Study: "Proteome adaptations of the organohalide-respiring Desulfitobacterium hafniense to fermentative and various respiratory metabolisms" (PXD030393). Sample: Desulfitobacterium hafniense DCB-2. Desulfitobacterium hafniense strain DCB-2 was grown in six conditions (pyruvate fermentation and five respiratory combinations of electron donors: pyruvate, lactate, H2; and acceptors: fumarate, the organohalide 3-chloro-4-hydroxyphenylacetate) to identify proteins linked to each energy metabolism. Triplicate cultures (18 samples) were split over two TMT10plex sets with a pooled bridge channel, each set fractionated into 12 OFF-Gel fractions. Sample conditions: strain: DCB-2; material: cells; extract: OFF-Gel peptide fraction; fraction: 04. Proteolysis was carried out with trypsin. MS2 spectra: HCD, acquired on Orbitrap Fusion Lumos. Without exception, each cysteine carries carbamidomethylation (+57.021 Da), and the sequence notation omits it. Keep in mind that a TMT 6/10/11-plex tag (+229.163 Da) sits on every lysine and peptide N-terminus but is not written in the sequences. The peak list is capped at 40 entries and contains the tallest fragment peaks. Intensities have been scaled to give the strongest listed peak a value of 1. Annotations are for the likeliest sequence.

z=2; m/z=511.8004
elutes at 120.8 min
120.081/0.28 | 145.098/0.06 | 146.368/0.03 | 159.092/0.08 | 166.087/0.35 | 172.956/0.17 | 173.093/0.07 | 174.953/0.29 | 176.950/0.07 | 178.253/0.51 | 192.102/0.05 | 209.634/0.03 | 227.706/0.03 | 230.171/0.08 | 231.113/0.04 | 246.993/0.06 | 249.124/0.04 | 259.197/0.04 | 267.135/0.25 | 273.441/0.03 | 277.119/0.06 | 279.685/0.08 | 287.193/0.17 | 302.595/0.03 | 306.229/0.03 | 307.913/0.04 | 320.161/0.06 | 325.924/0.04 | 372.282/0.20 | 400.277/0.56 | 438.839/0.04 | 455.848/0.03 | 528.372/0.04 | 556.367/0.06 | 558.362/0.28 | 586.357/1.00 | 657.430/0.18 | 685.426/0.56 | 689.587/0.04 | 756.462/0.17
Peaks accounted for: 166.087 = y1 +F; 267.135 = y2 +T; 287.193 = b1 +G; 400.277 = b2 +L; 586.357 = b3 +W; 685.426 = b4 +V; 756.462 = b5 +A; 249.124 = y2-H2O; 320.161 = y3-H2O; 259.197 = a1; 372.282 = a2; 558.362 = a3; 657.430 = a4; 145.098 = internal AT-CO; 173.093 = internal AT; 120.081 = imm. F; 159.092 = imm. W; 230.171 = cleaved tag
Top candidate: GLWVATF
Certainty: high
Modifications: only the fixed ones | Theoretical neutral mass: 1021.5800 Da | Precursor mass error: +6.1 ppm | Explained intensity: 71% | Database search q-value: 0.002 | Protein match: ATP-dependent DNA helicase (Dhaf_1514, B8FP41) | Location: 80-86 | Specificity: one end was not made by the enzyme